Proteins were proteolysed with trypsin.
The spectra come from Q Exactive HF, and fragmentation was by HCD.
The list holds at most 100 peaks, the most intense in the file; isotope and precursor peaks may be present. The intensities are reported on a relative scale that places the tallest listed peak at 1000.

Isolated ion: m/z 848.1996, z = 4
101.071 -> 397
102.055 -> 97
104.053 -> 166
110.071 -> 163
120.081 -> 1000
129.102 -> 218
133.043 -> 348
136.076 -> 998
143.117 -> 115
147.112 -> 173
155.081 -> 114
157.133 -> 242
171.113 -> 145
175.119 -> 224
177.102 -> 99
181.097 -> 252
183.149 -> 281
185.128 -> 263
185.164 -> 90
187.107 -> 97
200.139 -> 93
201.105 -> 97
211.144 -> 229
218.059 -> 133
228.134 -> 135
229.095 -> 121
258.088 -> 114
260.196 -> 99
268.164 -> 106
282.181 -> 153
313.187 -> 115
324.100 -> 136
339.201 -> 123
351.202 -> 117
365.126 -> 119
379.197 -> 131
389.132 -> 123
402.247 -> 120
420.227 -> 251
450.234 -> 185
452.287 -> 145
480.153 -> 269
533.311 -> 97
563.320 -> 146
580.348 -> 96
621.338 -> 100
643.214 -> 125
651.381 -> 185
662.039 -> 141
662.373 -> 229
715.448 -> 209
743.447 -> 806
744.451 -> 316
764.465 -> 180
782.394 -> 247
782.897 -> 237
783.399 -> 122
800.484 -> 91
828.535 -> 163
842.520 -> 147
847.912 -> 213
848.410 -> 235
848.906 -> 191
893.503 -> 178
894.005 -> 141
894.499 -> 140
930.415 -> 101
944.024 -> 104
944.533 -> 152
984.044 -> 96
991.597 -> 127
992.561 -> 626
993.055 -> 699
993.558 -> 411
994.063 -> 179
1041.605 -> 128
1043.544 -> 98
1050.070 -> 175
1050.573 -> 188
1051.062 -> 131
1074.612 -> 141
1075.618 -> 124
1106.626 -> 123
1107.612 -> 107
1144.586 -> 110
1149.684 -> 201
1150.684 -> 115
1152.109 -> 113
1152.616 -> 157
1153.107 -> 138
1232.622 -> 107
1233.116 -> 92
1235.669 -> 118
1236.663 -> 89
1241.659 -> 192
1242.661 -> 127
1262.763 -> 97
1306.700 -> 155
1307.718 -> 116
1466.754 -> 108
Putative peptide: LAQGPIALYC[Carbamidomethyl]GFDPTADSLHLGHLVPLLC[Carbamidomethyl]LK
Posterior probability: 0.99
Modifications: carbamidomethylation on C10 and carbamidomethylation on C29; Elemental formula: C155H245N39O42S2; Calculated monoisotopic mass: 3388.7676 Da; Mass error: +0.5 ppm; Share of listed intensity explained: 66%; Cleavages seen: 19 of 30; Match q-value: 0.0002; Observed mass: 3388.769 Da; Stretches of unproven order: L1-A2, G4-I6, Y9-C10, A16-H20, G22-L24, P26-L27
Marked peaks:
* 101.071 = Imm-Q
* 110.071 = Imm-H
* 120.081 = Imm-F
* 129.102 = y(1)-H2O
* 133.043 = Imm-C(cam)
* 136.076 = Imm-Y
* 143.117 = internal LG-CO
* 147.112 = y(1)
* 155.081 = internal GP
* 157.133 = a(2)
* 171.113 = internal LG
* 183.149 = internal PI-CO
* 185.128 = b(2)
* 211.144 = internal PI
* 218.059 = internal C[Carbamidomethyl]G
* 260.196 = y(2)
* 268.164 = internal GPI
* 282.181 = internal PIA
* 313.187 = b(3)
* 324.100 = internal YC[Carbamidomethyl]
* 339.201 = internal GPIA
* 365.126 = internal C[Carbamidomethyl]GF
* 420.227 = y(3)
* 450.234 = b(5)-NH3
* 480.153 = internal C[Carbamidomethyl]GFD
* 533.311 = y(4)
* 563.320 = b(6)-NH3
* 580.348 = b(6)
* 651.381 = b(7)
* 662.039 = y(18)+++
* 662.373 = y(18)+++ 13C
* 743.447 = y(6)
* 744.451 = y(6) 13C
* 764.465 = b(8)
* 842.520 = y(7)
* 893.503 = y(16)++
* 894.005 = y(16)++ 13C
* 894.499 = y(16)++ 13C2
* 944.024 = y(17)++
* 944.533 = y(17)++ 13C
* 992.561 = y(18)++
* 993.055 = y(18)++ 13C
* 993.558 = y(18)++ 13C2
* 994.063 = y(18)++ 13C3
* 1050.070 = y(19)++
* 1050.573 = y(19)++ 13C
* 1144.586 = b(11)
* 1149.684 = y(10)
* 1150.684 = y(10) 13C
* 1152.109 = y(21)++
* 1152.616 = y(21)++ 13C
* 1262.763 = y(11)